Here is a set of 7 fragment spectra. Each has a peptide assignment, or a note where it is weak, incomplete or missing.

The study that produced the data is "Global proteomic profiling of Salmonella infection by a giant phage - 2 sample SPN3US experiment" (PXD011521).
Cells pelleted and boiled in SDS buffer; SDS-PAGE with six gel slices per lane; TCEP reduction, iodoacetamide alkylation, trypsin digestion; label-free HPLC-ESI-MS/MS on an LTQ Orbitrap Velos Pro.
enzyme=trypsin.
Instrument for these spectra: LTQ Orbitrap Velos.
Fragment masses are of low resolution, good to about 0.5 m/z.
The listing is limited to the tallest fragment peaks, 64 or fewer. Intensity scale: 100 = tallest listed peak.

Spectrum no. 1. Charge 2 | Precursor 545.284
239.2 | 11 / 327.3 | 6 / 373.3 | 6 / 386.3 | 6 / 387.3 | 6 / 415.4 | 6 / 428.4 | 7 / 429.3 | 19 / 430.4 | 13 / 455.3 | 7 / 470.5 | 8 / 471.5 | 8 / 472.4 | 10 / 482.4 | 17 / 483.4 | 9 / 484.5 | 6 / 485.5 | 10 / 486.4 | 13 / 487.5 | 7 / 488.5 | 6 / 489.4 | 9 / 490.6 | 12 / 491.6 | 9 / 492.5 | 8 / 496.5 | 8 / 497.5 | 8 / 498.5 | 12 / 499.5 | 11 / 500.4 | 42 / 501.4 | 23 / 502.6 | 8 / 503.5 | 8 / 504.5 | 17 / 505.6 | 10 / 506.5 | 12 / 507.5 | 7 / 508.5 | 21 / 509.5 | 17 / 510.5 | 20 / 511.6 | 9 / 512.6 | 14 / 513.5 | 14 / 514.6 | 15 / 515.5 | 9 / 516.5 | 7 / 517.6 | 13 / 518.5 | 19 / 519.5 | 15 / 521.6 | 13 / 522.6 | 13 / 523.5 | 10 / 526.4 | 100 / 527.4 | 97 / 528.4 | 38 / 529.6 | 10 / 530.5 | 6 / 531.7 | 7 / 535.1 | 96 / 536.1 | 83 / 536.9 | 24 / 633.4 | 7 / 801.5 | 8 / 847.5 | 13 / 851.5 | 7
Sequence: unidentified

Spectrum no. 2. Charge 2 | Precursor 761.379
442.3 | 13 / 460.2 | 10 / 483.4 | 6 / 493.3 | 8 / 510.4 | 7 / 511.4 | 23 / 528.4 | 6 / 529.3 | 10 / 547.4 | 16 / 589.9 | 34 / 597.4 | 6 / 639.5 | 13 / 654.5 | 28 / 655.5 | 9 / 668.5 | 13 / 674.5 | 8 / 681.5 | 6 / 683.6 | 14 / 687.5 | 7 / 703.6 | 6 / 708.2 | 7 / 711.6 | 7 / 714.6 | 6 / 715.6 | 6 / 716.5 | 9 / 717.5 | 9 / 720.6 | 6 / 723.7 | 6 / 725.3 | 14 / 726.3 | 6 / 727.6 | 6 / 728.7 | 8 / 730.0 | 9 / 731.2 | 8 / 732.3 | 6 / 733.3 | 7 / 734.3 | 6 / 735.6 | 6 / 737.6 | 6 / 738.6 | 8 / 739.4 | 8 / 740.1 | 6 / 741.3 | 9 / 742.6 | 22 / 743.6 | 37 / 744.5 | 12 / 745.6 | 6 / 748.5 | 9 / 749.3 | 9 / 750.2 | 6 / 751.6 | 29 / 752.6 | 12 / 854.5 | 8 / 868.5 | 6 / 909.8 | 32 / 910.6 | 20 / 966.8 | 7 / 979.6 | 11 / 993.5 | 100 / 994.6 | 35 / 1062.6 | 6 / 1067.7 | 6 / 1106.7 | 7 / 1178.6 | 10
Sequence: LMVPSASQFTPMGR 0.40
What each peak is: 442.3 y4-H2O, 460.2 y4, 510.4 b5-H2O, 528.4 b5, 589.9 y11++, 639.5 y12++, 668.5 b7-H2O, 708.2 y6, 1062.6 b10, 1178.6 y11

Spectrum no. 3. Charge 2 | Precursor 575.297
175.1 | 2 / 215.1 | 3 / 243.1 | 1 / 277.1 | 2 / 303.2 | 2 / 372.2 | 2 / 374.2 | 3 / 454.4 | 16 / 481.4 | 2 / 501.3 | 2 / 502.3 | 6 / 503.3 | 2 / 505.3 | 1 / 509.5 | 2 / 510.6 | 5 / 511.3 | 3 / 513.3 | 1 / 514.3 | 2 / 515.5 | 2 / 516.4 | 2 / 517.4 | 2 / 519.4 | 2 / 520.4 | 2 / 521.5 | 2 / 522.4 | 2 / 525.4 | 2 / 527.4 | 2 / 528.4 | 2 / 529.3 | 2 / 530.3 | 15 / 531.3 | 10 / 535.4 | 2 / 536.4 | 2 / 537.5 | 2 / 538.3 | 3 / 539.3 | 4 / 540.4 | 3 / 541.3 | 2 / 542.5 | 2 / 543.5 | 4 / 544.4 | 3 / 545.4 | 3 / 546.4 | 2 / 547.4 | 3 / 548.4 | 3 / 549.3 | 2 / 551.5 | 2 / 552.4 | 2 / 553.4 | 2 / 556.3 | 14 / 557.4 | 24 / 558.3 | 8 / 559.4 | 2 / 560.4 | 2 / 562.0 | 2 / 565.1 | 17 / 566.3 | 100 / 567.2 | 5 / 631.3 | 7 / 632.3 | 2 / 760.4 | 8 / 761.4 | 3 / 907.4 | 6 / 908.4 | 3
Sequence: ELFEEQAKR 0.99
Cleavages seen: 5 of 8
What each peak is: 215.1 a2, 374.2 y3, 454.4 y7++, 502.3 y4, 503.3 y4 isotope, 566.3 p-H2O++, 631.3 y5, 632.3 y5 isotope, 760.4 y6, 761.4 y6 isotope, 907.4 y7, 908.4 y7 isotope

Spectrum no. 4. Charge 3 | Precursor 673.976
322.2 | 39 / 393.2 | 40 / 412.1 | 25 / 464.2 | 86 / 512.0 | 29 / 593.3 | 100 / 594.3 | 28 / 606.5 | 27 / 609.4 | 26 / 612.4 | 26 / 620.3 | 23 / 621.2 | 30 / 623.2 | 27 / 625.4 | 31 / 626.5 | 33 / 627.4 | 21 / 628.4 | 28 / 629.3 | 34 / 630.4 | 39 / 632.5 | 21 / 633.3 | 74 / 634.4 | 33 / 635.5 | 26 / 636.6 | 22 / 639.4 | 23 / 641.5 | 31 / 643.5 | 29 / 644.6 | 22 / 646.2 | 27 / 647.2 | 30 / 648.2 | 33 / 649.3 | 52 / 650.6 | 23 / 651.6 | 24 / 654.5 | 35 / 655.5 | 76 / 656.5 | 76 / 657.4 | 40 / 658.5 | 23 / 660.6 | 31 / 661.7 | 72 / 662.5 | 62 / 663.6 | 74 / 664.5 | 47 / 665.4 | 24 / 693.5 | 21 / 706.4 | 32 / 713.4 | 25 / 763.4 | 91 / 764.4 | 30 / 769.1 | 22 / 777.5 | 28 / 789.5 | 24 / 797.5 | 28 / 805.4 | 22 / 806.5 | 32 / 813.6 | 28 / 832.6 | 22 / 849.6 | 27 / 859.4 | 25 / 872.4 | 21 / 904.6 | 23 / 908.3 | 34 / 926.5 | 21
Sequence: no confident match

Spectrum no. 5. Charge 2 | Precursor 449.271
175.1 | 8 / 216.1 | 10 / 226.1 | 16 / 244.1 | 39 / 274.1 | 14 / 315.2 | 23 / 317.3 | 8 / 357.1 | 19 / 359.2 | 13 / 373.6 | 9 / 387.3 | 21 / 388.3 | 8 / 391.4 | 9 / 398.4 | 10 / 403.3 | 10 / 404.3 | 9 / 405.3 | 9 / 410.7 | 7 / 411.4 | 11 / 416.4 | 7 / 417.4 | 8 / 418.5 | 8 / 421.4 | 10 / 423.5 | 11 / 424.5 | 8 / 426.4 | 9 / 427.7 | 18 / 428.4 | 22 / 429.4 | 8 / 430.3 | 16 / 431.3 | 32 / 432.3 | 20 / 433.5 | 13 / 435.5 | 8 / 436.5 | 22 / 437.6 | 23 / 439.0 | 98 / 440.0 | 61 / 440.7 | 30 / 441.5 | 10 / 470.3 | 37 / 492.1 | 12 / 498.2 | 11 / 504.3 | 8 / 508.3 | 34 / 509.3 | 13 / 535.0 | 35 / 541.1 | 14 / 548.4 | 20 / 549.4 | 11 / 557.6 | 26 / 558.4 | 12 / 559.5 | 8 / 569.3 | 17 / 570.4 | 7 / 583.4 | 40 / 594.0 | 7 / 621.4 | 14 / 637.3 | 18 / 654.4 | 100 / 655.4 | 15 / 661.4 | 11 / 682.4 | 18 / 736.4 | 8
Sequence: GVAEAILPK 0.30
What each peak is: 226.1 y2-H2O, 244.1 y2, 357.1 y3 or b4, 428.4 b5, 429.4 b5 isotope, 470.3 y4, 654.4 b7, 655.4 b7 isotope

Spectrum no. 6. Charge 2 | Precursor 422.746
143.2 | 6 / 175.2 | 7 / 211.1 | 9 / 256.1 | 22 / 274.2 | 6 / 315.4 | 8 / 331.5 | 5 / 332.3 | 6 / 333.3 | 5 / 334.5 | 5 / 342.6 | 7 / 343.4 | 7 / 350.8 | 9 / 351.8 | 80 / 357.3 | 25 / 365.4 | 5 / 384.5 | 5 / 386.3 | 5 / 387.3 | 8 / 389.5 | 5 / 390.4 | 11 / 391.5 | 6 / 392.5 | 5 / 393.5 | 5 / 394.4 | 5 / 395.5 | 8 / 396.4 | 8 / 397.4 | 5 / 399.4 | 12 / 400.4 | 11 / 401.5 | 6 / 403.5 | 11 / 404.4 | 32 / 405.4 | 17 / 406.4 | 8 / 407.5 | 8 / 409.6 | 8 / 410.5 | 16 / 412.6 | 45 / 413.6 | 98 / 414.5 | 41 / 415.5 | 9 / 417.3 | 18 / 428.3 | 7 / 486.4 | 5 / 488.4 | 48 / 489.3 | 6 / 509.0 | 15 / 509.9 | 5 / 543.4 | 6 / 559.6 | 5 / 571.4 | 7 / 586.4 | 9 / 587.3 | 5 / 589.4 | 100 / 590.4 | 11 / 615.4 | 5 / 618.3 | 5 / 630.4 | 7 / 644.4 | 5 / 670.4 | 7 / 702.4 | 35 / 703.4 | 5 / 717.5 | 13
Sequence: AAITAEIR 0.85
Cleavages seen: 6 of 7
What each peak is: 143.2 b2, 175.2 y1, 256.1 b3, 351.8 y6++, 357.3 b4, 387.3 y7++, 413.6 p-H2O++, 417.3 y3, 428.3 b5, 488.4 y4, 489.3 y4 isotope, 571.4 y5-H2O, 589.4 y5, 590.4 y5 isotope, 670.4 b7, 702.4 y6, 703.4 y6 isotope

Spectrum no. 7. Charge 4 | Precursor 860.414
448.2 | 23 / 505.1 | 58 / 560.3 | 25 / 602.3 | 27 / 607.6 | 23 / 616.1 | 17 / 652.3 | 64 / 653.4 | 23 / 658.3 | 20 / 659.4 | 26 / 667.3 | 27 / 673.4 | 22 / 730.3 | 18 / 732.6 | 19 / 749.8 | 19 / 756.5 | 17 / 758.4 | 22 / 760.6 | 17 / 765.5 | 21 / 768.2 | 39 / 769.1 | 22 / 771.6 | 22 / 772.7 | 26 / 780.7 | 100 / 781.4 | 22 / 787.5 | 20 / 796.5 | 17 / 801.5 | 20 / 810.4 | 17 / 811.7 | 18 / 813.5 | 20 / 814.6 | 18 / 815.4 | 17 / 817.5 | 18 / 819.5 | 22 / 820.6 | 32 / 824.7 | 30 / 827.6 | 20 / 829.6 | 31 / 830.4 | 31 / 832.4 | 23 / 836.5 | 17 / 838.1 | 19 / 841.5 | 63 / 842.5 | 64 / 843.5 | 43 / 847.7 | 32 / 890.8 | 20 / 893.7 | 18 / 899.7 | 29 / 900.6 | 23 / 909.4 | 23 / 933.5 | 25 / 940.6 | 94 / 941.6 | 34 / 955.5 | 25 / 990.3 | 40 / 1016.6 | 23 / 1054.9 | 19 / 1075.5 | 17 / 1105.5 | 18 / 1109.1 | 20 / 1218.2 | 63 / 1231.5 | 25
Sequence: AAQNAQDNFATVTQVVSADWVEAEQLFGC(cam)LR 0.90
Cleavages seen: 10 of 30
What each peak is: 448.2 y3, 505.1 y4, 652.3 y5, 653.4 y5 isotope, 765.5 y6, 780.7 b15++, 813.5 b8, 890.8 y15++, 940.6 y16++, 990.3 y17++, 1075.5 y9-H2O, 1109.1 b21++, 1231.5 b12